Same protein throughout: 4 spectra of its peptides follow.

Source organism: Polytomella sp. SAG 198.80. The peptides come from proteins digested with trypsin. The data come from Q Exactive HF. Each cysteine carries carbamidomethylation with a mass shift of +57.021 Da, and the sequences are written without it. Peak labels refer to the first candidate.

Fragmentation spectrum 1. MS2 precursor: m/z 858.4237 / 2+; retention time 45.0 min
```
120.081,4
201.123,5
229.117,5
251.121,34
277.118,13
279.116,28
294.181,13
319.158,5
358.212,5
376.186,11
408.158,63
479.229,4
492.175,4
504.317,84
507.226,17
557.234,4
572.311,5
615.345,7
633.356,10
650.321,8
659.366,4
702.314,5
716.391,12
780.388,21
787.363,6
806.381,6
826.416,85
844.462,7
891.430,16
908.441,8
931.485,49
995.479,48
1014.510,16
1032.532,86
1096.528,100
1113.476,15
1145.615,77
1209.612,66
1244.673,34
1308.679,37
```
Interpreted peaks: 294.181: y2+, 504.317: y4+, 633.356: y5+, 780.388: y6+, 908.441: y7+, 995.479: y8+, 1096.528: y9+, 1209.612: y10+, 1308.679: y11+, 279.116: b2+, 408.158: b3+, 507.226: b4+, 615.345: y5-H2O+, 716.391: y6-CH4SO+, 891.430: y7-NH3+, 931.485: y8-CH4SO+, 1032.532: y9-CH4SO+, 1145.615: y10-CH4SO+, 251.121: a2+, 479.229: a4+, 826.416: precursor-CH4SO++, 201.123: int(EV-CO), 229.117: int(EV), 277.118: int(FE), 358.212: int(PLF), 376.186: int(FEV), 492.175: int(SQM[Oxidation]E), 120.081: F immonium
Peptide matches: {"MFEVLTSQM[Oxidation]EPLFK": 0.99}

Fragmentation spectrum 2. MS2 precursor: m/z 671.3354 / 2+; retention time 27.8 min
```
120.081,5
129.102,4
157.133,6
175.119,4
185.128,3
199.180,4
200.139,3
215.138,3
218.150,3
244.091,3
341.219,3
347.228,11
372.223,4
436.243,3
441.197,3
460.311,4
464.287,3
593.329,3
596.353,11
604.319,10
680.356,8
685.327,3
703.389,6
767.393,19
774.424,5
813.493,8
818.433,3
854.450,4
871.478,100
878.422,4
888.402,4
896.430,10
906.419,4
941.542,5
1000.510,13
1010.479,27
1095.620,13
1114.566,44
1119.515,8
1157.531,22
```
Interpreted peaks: 218.150: y2+, 464.287: y4+, 593.329: y5+, 680.356: y6+, 767.393: y7+, 896.430: y8+, 1010.479: y9+, 185.128: b2+, 129.102: y1-H2O+, 200.139: y2-H2O+, 878.422: y8-H2O+, 157.133: a2+, 120.081: F immonium
Peptide matches: {"AIFNESSEFVAK": 0.99}

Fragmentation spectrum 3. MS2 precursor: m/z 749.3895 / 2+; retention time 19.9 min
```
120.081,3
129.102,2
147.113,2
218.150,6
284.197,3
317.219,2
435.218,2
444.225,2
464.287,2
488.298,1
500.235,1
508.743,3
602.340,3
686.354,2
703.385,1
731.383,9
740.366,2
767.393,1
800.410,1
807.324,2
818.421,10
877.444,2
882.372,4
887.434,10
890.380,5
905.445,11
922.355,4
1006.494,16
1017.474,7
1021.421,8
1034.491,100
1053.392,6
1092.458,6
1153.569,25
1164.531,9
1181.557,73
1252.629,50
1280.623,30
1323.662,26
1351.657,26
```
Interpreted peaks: 147.113: y1+, 218.150: y2+, 317.219: y3+, 464.287: y4+, 767.393: y7+, 488.298: b4+, 602.340: b5+, 731.383: b6+, 818.421: b7+, 905.445: b8+, 1034.491: b9+, 1181.557: b10+, 1280.623: b11+, 1351.657: b12+, 129.102: y1-H2O+, 1252.629: y11-H2O+, 1323.662: y12-H2O+, 800.410: b7-H2O+, 887.434: b8-H2O+, 444.225: b8-H2O++, 508.743: b9-H2O++, 1164.531: b10-NH3+, 703.385: a6+, 1006.494: a9+, 1153.569: a10+, 120.081: F immonium
Peptide matches: {"RAIFNESSEFVAK": 0.99}

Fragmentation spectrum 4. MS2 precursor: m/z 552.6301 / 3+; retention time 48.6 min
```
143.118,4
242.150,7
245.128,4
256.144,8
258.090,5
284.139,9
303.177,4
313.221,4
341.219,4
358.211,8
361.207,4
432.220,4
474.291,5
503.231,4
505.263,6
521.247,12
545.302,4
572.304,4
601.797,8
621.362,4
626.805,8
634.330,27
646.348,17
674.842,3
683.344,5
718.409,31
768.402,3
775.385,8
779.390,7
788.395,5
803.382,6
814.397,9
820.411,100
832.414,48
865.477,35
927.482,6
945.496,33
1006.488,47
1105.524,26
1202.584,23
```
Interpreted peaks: 303.177: y2+, 432.220: y3+, 545.302: y4+, 646.348: y5+, 775.385: y6+, 832.414: y7+, 945.496: y8+, 1105.524: y9+, 1202.584: y10+, 601.797: y10++, 341.219: b4+, 814.397: y7-H2O+, 927.482: y8-H2O+, 143.118: a2+, 313.221: a4+
Peptide matches: {"GLGIIPCIGETLEQR": 0.99}

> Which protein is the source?
Plastid triose phosphate isomerase (A6XGS7, Polytomella parva).

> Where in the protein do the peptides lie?
RAIFNESSEFVAK (133-145), AIFNESSEFVAK (134-145), GLGIIPCIGETLEQR (154-168), MFEVLTSQMEPLFK (173-186).

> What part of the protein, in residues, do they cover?
A total of 42 of 226 residues (19%).